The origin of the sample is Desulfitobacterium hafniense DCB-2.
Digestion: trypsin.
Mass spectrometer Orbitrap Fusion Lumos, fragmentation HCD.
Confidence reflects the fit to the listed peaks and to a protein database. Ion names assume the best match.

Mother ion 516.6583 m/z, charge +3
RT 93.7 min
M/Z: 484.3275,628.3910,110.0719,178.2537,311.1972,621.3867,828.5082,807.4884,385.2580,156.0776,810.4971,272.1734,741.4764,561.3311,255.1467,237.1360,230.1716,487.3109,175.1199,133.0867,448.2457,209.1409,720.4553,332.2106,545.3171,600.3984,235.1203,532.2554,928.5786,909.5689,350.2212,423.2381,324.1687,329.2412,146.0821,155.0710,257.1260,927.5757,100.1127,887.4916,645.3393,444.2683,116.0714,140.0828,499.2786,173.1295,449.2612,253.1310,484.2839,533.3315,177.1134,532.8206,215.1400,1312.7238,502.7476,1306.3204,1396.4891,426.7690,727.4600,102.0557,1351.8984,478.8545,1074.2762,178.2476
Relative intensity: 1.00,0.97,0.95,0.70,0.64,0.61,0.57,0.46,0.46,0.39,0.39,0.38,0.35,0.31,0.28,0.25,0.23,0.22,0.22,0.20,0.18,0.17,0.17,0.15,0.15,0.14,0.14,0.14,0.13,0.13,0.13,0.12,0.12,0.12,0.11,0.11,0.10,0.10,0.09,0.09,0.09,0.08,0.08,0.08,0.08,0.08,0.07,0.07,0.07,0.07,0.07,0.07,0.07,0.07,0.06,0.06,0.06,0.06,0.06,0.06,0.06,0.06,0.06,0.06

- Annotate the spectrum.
  y1 175.1199, y2 272.1734, y3 385.2580, y4 484.3275, y5 621.3867, y5^2 311.1972, y6 720.4553, y7 807.4884, b1 329.2412, b4 628.3910, b5 741.4764, b6 828.5082, b7 927.5757, b8^2 532.8206, y2-17 255.1467, b6-18 810.4971, b7-18 909.5689, a3 487.3109, a4 600.3984, VH-28 internal 209.1409, VH internal 237.1360, SVH internal 324.1687, HVI internal 350.2212, SVHV internal 423.2381, E immonium 102.0557, H immonium 110.0719, tag ion 230.1716

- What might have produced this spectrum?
  1) [+229.1629]-VGELISVHVIPR	99%